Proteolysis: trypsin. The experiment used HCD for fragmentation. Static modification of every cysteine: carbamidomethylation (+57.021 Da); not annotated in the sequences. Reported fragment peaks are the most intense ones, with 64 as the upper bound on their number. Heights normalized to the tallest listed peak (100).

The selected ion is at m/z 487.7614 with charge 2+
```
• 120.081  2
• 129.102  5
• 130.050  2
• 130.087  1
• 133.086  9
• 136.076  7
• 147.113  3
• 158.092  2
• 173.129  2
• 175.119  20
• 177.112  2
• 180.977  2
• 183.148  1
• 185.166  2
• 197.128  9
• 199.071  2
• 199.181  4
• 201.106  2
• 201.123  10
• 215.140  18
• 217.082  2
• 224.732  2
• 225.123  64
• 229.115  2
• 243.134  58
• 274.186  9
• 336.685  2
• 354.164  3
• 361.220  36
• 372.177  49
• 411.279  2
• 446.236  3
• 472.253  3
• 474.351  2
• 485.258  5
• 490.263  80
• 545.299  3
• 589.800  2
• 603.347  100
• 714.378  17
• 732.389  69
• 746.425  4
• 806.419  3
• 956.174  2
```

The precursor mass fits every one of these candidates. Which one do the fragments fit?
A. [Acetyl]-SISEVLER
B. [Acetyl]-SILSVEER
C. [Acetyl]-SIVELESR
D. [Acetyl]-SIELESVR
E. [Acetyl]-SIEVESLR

Best fit: D

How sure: 99%
Assignments:
b1 130.050
y1-17 158.092
y1 175.119
internal ES-18 199.071
a2 215.140
internal ES 217.082
b2-18 225.123
b2 243.134
y2 274.186
b3-18 354.164
y3 361.220
b3 372.177
y4-18 472.253
b4 485.258
y4 490.263
y5 603.347
y6-18 714.378
y6 732.389